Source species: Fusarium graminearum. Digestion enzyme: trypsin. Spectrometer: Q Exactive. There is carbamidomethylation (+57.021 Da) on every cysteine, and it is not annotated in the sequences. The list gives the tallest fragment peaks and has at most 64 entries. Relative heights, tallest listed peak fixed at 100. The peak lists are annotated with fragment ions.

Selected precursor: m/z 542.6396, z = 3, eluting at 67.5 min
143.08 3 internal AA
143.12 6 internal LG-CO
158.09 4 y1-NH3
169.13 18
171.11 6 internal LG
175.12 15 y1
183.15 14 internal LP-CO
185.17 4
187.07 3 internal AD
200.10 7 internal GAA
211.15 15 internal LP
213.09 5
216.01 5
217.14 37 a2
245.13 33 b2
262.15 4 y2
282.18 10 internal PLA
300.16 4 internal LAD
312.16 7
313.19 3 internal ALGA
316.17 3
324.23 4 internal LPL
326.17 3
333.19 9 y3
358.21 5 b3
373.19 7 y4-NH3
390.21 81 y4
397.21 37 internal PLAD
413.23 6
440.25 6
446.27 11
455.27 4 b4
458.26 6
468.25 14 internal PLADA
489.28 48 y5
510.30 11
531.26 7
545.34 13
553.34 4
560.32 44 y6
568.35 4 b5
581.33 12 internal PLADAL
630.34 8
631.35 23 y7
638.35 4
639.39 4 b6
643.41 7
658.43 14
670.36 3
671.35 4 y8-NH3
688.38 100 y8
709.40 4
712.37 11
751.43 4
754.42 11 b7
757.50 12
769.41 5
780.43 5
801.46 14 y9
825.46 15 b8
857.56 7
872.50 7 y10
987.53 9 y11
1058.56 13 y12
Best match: IMLPLADALGAAVGASR 99%
Mods: none | Formula: C71H124N20O21S | Calculated monoisotopic mass: 1624.8971 Da | Intensity explained: 77% | Cleavages seen: 15 of 16 | Species: Gibberella zeae | Order not shown by the fragments: I1-M2